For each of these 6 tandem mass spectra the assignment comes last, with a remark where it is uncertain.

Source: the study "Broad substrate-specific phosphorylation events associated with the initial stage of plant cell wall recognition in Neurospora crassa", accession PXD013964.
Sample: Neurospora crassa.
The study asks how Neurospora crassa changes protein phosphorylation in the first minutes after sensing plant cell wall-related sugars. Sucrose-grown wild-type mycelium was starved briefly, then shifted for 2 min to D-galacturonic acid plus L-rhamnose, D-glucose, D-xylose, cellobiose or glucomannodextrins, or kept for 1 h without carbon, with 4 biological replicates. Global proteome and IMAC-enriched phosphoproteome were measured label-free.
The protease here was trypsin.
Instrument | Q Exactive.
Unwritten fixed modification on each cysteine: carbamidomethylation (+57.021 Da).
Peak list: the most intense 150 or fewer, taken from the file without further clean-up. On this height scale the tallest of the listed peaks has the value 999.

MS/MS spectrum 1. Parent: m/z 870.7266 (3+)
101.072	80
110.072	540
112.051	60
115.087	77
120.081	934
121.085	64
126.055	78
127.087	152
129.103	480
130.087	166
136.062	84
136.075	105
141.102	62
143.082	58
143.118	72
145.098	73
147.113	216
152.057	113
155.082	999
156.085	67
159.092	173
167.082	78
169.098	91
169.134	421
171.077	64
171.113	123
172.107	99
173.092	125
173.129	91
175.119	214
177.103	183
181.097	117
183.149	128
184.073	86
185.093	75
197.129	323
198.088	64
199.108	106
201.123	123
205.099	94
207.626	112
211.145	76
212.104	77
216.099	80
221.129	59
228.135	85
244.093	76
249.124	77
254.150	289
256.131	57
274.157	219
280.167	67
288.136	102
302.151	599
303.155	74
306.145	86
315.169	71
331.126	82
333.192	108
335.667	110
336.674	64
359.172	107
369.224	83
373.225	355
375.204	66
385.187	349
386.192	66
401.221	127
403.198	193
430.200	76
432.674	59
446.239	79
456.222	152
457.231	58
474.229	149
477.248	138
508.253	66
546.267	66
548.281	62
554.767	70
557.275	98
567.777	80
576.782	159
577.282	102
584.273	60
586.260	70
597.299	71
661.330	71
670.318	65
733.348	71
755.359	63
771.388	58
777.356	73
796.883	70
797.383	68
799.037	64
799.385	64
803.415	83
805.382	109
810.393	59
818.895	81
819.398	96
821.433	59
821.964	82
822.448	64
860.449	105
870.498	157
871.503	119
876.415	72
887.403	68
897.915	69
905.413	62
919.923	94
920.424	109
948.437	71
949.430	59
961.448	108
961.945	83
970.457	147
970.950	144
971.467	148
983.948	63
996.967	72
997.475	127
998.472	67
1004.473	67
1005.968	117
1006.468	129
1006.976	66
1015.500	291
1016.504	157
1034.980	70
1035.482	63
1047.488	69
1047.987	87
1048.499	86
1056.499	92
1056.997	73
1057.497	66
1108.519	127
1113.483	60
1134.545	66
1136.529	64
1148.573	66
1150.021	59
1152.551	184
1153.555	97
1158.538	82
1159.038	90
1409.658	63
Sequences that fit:
1. VPGFTATSDGAVAADHPDRTS[Phospho]GSWK (0.75)
2. VPGFTATSDGAVAADHPDRT[Phospho]SGSWK (0.25)
Protein match: CsbD-like domain-containing protein (NCU04635, Q1K6H8)
Species: Neurospora crassa
Precursor neutral mass: 2609.158 Da
What each peak is, assuming the first:
  120.08 Imm-F
  302.15 internal PGF
  110.07 Imm-H
  129.10 y1-H2O
  169.13 a2
  373.23 a4
  197.13 b2
  1015.50 y9-H3PO4
  254.15 b3
  147.11 y1
  403.20 y3-NH3
  1152.55 y10-H3PO4
  159.09 Imm-W
  130.09 y1-NH3
  576.78 y10-H3PO4 2+
  1016.50 y9-H3PO4 13C
  970.46 y19-H3PO4 2+
  970.95 y19-H3PO4 2+ 13C
  477.25 y4
  1006.47 y20-H3PO4 2+ 13C
  401.22 b4
  1005.97 y20-H3PO4 2+
  920.42 y18-H3PO4 2+ 13C
  333.19 y2
  577.28 y10-H3PO4 2+ 13C
  288.14 internal GFT-H2O
  1153.56 y10-H3PO4 13C
  819.40 y16-H3PO4 2+ 13C
  919.92 y18-H3PO4 2+
  1056.50 y21-H3PO4 2+
  1159.04 y23-H3PO4 2+ 13C
  306.15 internal GFT
  228.14 internal GAV
  803.42 y7-H3PO4
  331.13 internal SDGA
  1158.54 y23-H3PO4 2+
  818.90 y16-H3PO4 2+
  244.09 internal DGA
  303.16 internal PGF 13C
  1057.00 y21-H3PO4 2+ 13C
  876.42 b9
  1004.47 b11
  508.25 y9-H3PO4 2+
  1057.50 y21-H3PO4 2+ 13C2
  546.27 y5-H3PO4
  1006.98 y20-H3PO4 2+ 13C2
  121.09 Imm-F 13C
  1409.66 y13-H3PO4
  1113.48 y9

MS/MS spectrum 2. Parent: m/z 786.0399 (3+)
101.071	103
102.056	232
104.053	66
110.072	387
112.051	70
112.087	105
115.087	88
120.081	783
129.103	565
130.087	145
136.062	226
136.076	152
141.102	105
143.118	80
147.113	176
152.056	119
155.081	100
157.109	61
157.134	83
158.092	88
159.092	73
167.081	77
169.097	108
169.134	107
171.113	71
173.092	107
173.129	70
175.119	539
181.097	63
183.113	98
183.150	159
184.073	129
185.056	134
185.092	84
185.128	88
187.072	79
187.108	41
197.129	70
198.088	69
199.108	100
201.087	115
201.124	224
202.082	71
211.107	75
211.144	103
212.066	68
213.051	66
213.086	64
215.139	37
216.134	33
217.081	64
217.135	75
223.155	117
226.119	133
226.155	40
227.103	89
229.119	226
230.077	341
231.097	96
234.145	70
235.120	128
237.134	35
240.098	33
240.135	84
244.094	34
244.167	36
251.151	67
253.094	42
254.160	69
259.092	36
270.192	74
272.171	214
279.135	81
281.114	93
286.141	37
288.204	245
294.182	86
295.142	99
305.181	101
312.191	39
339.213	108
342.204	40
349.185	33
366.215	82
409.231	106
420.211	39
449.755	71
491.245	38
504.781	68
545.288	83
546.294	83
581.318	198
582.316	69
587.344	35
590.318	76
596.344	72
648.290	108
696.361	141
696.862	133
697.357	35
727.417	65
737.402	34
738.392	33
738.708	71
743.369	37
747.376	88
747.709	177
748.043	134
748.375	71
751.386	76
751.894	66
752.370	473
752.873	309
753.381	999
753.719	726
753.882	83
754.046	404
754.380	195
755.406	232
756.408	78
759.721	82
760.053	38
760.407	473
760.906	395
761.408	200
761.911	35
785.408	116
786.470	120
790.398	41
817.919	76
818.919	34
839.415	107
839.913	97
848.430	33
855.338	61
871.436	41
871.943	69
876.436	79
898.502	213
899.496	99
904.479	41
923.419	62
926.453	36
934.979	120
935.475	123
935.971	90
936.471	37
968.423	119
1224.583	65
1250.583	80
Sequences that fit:
1. RLS[Phospho]VSTEPRPGVEDGDATPHR (0.70)
2. RLSVS[Phospho]TEPRPGVEDGDATPHR (0.15)
3. something unlisted (0.15)
Protein match: Peroxin/Ferlin domain-containing protein (NCU04604, Q1K6B6)
Species: Neurospora crassa
Precursor neutral mass: 2355.098 Da
What each peak is, assuming the first:
  753.38 parent-H3PO4 3+
  753.72 parent-H3PO4 3+ 13C
  175.12 y1
  752.37 y14 2+
  110.07 Imm-H
  752.87 y14 2+ 13C
  755.41 b7-H3PO4
  102.06 Imm-E
  581.32 y5
  339.21 b3-H3PO4
  839.42 b16-H3PO4 2+
  409.23 y3
  112.09 Imm-R-NH3
  839.91 b16-H3PO4 2+ 13C
  158.09 y1-NH3
  1250.58 y12
  756.41 b7-H3PO4 13C
  270.19 b2
  582.32 y5 13C
  504.78 b9-H3PO4 2+
  157.11 y1-H2O
  743.37 y14-H2O 2+
  286.14 internal GVE
  244.09 internal GDA

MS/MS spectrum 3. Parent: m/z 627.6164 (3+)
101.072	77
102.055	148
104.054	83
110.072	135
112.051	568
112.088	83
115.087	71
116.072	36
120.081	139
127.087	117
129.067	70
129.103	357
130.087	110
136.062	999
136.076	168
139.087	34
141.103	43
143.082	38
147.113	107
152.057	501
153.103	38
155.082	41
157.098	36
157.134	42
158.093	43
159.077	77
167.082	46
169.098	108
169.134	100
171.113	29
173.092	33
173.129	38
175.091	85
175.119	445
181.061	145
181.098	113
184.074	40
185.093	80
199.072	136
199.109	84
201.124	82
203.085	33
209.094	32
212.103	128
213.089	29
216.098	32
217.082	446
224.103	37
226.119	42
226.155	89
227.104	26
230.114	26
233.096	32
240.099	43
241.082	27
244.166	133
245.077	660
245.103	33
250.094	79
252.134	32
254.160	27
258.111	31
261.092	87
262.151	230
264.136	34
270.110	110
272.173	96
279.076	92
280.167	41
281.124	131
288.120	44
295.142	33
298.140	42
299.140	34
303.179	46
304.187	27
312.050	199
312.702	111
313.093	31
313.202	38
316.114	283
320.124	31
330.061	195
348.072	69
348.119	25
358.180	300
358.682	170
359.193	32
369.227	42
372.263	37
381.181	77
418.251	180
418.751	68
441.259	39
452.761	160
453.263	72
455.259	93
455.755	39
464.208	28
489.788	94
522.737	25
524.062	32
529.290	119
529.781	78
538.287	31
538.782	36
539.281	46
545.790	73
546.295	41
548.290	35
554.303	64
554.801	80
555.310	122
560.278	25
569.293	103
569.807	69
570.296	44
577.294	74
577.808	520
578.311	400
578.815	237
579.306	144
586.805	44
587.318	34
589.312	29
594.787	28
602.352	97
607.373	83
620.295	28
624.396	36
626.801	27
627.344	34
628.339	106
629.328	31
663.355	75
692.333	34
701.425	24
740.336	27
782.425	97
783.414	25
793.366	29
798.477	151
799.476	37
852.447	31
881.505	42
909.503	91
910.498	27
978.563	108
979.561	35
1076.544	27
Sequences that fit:
1. DEAMESAAPT[Phospho]PVTEKPK (0.99)
Elemental formula: C76H126N19O32PS
Calculated mass: 1879.8275 Da
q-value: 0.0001
Protein match: Nucleoporin Nup159/Nup146 N-terminal domain-containing protein (NCU08604, Q7SDF8)
Species: Neurospora crassa
Precursor neutral mass: 1879.827 Da
What each peak is:
  245.08 b2
  217.08 a2
  129.10 y1-H2O
  316.11 b3
  798.48 y7
  102.06 Imm-E
  244.17 y2
  130.09 y1-NH3
  978.56 y9-H3PO4
  147.11 y1
  602.35 y5
  489.79 y9-H3PO4 2+
  226.16 y2-H2O
  104.05 Imm-M
  288.12 a3
  881.51 y8-H3PO4
  441.26 y8-H3PO4 2+
  372.26 y3
  799.48 y7 13C
  979.56 y9-H3PO4 13C
  1076.54 y9
  701.43 y6

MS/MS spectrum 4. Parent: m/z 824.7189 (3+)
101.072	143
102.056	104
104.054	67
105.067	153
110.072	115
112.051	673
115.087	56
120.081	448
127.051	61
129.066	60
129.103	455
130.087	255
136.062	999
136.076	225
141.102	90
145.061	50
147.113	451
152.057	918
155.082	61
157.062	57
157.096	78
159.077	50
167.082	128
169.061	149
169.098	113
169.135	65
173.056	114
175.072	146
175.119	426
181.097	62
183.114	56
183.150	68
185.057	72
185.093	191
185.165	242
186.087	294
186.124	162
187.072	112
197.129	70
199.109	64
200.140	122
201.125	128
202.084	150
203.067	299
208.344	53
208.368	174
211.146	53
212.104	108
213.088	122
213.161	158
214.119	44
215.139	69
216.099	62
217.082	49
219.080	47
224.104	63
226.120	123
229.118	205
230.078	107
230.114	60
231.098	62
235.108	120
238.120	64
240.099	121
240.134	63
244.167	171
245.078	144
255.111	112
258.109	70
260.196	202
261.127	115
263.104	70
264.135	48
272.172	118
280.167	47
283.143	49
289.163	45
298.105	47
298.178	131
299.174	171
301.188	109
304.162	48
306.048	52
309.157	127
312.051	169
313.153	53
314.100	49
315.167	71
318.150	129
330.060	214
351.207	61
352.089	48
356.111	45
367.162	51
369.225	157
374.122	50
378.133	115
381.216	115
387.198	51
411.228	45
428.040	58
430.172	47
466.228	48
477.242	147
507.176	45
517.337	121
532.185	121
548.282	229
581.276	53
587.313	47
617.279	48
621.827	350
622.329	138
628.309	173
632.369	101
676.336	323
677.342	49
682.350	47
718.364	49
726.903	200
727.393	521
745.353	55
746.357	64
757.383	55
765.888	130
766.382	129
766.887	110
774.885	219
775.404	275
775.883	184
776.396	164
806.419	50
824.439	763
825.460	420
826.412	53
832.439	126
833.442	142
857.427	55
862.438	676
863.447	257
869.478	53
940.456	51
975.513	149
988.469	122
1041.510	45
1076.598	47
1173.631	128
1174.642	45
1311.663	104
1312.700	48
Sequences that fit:
1. GQLM[Oxidation]ASAATTPSS[Phospho]PTISVQASTNR (0.70)
2. GQLM[Oxidation]ASAATT[Phospho]PSSPTISVQASTNR (0.15)
3. GQLM[Oxidation]ASAATTPS[Phospho]SPTISVQASTNR (0.10)
Protein match: 6-phosphofructo-2-kinase (NCU01728, V5INJ7)
Species: Neurospora crassa
Precursor neutral mass: 2471.135 Da
What each peak is, assuming the first:
  862.44 y8
  175.12 y1
  621.83 y12-H3PO4 2+
  676.34 y6
  186.09 b2
  775.40 y7
  863.45 y8 13C
  548.28 y5
  299.17 b3
  169.06 b2-NH3
  975.51 y9
  477.24 y4
  101.07 Imm-Q
  622.33 y12-H3PO4 2+ 13C
  1173.63 y11
  104.05 Imm-M
  746.36 b8
  757.38 y7-H2O
  677.34 y6 13C
  682.35 b8-CH4SO
  587.31 y11 2+
  1174.64 y11 13C
  289.16 y2

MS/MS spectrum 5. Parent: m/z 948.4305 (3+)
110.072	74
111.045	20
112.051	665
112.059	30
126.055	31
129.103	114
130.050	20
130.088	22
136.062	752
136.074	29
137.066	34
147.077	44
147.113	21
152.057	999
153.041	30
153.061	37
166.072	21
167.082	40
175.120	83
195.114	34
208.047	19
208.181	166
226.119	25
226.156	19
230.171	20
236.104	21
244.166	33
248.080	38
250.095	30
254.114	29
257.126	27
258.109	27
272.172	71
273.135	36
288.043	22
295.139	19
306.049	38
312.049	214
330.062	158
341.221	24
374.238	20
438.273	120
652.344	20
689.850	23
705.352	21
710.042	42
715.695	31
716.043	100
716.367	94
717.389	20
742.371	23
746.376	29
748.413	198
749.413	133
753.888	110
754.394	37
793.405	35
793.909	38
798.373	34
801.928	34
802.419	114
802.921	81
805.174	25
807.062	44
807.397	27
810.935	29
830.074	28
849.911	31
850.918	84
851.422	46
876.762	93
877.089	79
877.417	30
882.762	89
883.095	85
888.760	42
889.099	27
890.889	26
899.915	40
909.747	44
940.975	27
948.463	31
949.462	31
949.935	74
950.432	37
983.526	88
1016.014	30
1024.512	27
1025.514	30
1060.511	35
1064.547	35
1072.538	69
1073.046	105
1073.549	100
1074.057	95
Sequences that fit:
1. T[Phospho]MTHTATSNTNPPPSNQPQQQQGGIK (0.15)
2. TMTHT[Phospho]ATSNTNPPPSNQPQQQQGGIK (0.15)
3. TMTHTATSNT[Phospho]NPPPSNQPQQQQGGIK (0.10)
4. TMTHTATS[Phospho]NTNPPPSNQPQQQQGGIK (0.05)
5. something unlisted (0.55)
Precursor neutral mass: 2842.270 Da
What each peak is, assuming the first:
  802.42 y15 2+
  129.10 y1-H2O
  753.89 y14 2+
  983.53 y9
  850.92 y16-NH3 2+
  802.92 y15 2+ 13C
  110.07 Imm-H
  851.42 y16-NH3 2+ 13C
  793.91 y15-NH3 2+
  754.39 y14 2+ 13C
  793.41 y15-H2O 2+
  130.09 y1-NH3
  147.11 y1
  705.35 y13 2+
  374.24 y4

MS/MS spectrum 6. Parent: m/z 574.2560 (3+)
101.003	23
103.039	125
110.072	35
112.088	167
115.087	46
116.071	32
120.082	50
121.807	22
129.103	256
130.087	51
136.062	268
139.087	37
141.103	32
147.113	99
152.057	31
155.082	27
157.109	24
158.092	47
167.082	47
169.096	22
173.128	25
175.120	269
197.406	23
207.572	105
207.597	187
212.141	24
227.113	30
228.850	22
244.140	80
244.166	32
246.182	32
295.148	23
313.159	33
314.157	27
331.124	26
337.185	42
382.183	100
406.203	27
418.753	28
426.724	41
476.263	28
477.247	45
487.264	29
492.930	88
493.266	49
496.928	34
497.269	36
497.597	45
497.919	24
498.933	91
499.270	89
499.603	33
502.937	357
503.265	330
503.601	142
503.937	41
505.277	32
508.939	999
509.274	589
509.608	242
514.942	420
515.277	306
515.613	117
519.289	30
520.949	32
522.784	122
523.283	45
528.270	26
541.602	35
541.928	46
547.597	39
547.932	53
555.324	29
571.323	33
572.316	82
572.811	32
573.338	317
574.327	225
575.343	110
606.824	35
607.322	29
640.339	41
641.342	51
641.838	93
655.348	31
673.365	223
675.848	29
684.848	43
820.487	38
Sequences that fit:
1. RSS[Phospho]S[Phospho]VAGSRPGLSGSR (0.85)
2. RS[Phospho]SS[Phospho]VAGSRPGLSGSR (0.10)
Elemental formula: C61H111N25O29P2
Calculated mass: 1719.7455 Da
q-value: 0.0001
Protein match: Glc8 protein (NCU08859, V5ILS5)
Species: Neurospora crassa
Precursor neutral mass: 1719.746 Da
What each peak is, assuming the first:
  175.12 y1
  673.37 y7
  112.09 Imm-R-NH3
  522.78 y11 2+
  572.32 y12 2+
  244.14 b2
  158.09 y1-NH3
  523.28 y11 2+ 13C
  337.19 y7 2+
  541.60 parent-H3PO4 3+
  606.82 y13-H3PO4 2+
  313.16 b3-H3PO4
  655.35 y7-H2O
  519.29 y5
  227.11 b2-NH3
  487.26 y10 2+
  607.32 y13-H3PO4 2+ 13C
  406.20 y4
  157.11 y1-H2O